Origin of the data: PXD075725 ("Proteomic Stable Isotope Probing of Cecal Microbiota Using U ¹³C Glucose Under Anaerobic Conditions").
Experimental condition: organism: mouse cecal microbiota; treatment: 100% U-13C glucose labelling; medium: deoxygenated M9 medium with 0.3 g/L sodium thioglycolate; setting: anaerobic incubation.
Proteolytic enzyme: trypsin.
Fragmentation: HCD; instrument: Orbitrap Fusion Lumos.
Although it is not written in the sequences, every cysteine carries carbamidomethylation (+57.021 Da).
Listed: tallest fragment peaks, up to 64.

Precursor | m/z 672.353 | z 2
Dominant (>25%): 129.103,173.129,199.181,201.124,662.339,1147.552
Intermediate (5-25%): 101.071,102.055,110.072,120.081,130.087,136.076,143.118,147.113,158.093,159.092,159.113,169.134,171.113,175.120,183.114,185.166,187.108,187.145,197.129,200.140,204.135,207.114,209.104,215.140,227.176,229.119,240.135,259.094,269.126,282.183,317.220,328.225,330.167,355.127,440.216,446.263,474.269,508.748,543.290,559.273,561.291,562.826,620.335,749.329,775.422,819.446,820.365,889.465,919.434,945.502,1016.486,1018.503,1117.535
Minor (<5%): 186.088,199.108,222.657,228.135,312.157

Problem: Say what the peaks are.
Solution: {"175.120": "y1 +R", "474.269": "y4 +Q[Deamidated]GL", "749.329": "y6 +CD", "820.365": "y7 +A", "919.434": "y8 +V", "1016.486": "y9 +P", "508.748": "y9^2", "1117.535": "y10 +T", "559.273": "y10^2", "227.176": "b2 +LI", "328.225": "b3 +T", "158.093": "y1-17", "199.181": "a2"}

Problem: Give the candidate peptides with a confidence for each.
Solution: LITPVACDQ[Deamidated]GLR (95%)

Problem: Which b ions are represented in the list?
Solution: b2 and b3.

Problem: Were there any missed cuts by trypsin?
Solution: No.

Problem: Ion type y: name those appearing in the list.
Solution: y1, y4, y6, y7, y8, y9 and y10.